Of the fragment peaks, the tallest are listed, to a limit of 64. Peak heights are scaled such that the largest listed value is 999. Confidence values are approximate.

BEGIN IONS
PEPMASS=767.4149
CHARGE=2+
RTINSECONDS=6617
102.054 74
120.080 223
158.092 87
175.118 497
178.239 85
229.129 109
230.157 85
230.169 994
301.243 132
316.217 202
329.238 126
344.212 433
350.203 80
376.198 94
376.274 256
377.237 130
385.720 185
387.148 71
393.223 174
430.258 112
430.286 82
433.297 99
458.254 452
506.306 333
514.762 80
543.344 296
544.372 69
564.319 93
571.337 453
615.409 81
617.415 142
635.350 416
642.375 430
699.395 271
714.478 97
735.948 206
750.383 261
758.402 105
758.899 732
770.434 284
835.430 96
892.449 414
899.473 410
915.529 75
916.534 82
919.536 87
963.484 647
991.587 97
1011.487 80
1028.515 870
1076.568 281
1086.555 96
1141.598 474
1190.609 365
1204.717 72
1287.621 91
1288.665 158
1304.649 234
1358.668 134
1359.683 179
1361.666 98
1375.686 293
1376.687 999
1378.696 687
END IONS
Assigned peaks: {"y1 +R": 175.118, "y3 +FA": 393.223, "y4 +L": 506.306, "y5 +E": 635.350, "y7 +AE": 835.430, "y8 +G": 892.449, "y9 +A": 963.484, "y10 +L": 1076.568, "y11 +N": 1190.609, "b1 +(tmt)-N": 344.212, "b2 +N": 458.254, "b3 +L": 571.337, "b4 +A": 642.375, "b5 +G": 699.395, "b6 +A": 770.434, "b7 +E": 899.473, "b8 +E": 1028.515, "b9 +L": 1141.598, "b10 +F": 1288.665, "y1-17": 158.092, "y2-17": 229.129, "y3-17": 376.198, "b8-17": 1011.487, "a1": 316.217, "a2": 430.258, "a3": 543.344, "prec-18^2": 758.402, "prec-17^2": 758.899, "internal GAEE": 387.148, "imm E": 102.054, "imm F": 120.080, "cleaved tag": 230.169}
Ranked matches:
  (tmt)-NNLAGAEELFAR - 99%
Modified residues: a TMT 6/10/11-plex tag on the N-terminus
Calculated monoisotopic mass: 1532.8150 Da
Intensity explained: 66%
Bonds covered: 11 of 11
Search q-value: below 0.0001
Protein match: Clathrin heavy chain (CLTC, A0ABI7Z5T9)

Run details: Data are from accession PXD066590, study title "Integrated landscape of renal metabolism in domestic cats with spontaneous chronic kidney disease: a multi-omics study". Biological source: Felis catus. Sample details: material: kidney cortex. Protease: trypsin. Mass spectrometer used: Orbitrap Fusion Lumos.